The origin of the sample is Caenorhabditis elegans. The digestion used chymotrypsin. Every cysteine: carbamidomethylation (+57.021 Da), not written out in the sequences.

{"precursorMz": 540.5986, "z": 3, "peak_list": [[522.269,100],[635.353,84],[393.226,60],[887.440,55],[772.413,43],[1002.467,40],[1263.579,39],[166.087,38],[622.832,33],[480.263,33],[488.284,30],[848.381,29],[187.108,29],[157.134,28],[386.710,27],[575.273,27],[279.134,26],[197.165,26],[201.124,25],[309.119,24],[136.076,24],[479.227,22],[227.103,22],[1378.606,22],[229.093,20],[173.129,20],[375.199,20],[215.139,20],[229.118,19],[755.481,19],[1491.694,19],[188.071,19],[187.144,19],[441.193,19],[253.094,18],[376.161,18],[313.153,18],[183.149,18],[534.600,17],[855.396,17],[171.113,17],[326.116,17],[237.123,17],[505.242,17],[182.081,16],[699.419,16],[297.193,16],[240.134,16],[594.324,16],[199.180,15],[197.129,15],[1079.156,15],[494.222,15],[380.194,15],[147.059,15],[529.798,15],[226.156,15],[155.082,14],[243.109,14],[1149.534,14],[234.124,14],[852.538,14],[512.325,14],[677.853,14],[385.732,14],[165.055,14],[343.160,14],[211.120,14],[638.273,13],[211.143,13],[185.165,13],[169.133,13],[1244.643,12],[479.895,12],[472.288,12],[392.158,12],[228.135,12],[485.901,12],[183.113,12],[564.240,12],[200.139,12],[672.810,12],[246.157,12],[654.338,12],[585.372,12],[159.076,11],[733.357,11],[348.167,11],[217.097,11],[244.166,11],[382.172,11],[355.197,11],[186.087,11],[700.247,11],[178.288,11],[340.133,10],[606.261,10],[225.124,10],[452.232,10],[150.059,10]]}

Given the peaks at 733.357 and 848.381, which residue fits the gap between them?
Taking the difference yields 115.024, in agreement with aspartate (D), residue mass 115.027.

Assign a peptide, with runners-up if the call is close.
KLDNFDDHLEARF 99%

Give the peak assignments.
ion	m/z
y1	166.087
y3	393.226
y4	522.269
y5	635.353
y6	772.413
y6++	386.710
y7	887.440
y8	1002.467
y9	1149.534
y9++	575.273
y10	1263.579
y11	1378.606
y12	1491.694
b6	733.357
b7	848.381
y4-NH3	505.242
precursor-H2O+++	534.600
internal LDN	343.160
internal HLE	380.194